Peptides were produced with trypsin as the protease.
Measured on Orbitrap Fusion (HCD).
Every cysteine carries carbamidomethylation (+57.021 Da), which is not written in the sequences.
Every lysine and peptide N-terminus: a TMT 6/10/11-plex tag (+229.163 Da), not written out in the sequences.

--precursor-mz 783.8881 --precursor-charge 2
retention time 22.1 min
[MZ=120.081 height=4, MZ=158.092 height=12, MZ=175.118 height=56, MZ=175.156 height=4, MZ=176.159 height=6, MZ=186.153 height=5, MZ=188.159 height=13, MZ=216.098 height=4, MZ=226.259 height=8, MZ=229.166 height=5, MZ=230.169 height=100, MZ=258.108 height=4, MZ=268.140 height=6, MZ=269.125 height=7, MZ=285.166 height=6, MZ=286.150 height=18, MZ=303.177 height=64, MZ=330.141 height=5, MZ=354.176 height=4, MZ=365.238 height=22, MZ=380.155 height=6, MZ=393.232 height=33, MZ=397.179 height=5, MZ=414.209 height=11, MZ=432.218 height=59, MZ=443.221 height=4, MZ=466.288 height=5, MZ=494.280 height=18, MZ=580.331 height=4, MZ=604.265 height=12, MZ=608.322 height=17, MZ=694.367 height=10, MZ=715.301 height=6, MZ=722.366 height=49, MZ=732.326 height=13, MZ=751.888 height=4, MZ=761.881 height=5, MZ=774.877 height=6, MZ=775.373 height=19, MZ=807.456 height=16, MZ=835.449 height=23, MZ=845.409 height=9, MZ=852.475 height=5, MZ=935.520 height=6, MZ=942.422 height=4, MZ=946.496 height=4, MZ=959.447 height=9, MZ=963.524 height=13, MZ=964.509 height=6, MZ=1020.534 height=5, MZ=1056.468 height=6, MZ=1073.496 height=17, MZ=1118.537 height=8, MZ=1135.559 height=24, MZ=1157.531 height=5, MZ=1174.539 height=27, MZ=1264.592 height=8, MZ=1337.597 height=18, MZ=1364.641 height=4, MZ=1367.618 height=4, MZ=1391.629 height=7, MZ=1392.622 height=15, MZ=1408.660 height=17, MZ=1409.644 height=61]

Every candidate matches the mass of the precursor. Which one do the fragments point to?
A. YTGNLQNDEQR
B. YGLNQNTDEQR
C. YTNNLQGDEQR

YTNNLQGDEQR, labeled C. How many b and y ions match? 10 for A, 8 for B and 17 for C.

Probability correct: 0.99
Ion assignments: 175.118 y1; 303.177 y2; 432.218 y3; 604.265 y5; 732.326 y6; 845.409 y7; 959.447 y8; 1073.496 y9; 1174.539 y10; 393.232 b1; 494.280 b2; 608.322 b3; 722.366 b4; 835.449 b5; 1020.534 b7; 1135.559 b8; 1264.592 b9; 158.092 y1-NH3; 285.166 y2-H2O; 286.150 y2-NH3; 414.209 y3-H2O; 715.301 y6-NH3; 942.422 y8-NH3; 1056.468 y9-NH3; 1118.537 b8-NH3; 365.238 a1; 466.288 a2; 580.331 a3; 694.367 a4; 807.456 a5; 774.877 precursor-H2O(2+); 775.373 precursor-NH3(2+); 216.098 TN internal; 258.108 EQ internal; 330.141 TNN internal; 443.221 TNNL internal; 230.169 cleaved tag